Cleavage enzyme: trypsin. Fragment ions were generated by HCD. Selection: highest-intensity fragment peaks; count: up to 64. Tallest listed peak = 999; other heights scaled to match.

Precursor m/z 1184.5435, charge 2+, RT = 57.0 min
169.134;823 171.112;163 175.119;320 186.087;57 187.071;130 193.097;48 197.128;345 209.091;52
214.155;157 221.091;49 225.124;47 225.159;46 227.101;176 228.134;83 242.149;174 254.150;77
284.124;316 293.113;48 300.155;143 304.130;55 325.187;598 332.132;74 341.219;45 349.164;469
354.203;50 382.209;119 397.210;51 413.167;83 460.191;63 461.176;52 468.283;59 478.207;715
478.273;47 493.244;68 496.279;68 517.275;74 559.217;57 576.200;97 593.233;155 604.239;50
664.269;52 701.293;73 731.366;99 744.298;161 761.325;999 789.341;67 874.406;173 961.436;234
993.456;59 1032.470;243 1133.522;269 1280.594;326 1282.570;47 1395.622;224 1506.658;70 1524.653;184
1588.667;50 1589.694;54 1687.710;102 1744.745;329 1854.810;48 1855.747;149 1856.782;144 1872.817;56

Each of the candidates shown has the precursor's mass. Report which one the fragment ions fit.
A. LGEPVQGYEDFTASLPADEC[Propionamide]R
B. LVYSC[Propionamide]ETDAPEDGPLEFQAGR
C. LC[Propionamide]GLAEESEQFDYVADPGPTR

Option A.

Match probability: 0.90
Assigned peaks:
169.134 PV-CO internal
171.112 b(2)+
175.119 y(1)+
186.087 QG internal
187.071 GE internal
193.097 GY-CO internal
197.128 PV internal
209.091 EP-H2O internal
221.091 GY internal
227.101 EP internal
228.134 VQ internal
284.124 GEP internal
293.113 YE internal
300.155 b(3)+
325.187 PVQ internal
349.164 y(2)+
382.209 PVQG internal
397.210 b(4)+
413.167 PADE internal
460.191 y(3)-H2O+
461.176 y(3)-NH3+
468.283 a(5)+
478.207 y(3)+
478.273 b(5)-H2O+
496.279 b(5)+
576.200 y(4)-NH3+
593.233 y(4)+
664.269 y(5)+
744.298 y(6)-NH3+
761.325 y(6)+
874.406 y(7)+
961.436 y(8)+
1032.470 y(9)+
1133.522 y(10)+
1280.594 y(11)+
1395.622 y(12)+
1506.658 y(13)-H2O+
1524.653 y(13)+
1687.710 y(14)+
1744.745 y(15)+
1854.810 y(16)-H2O+
1855.747 y(16)-NH3+
1872.817 y(16)+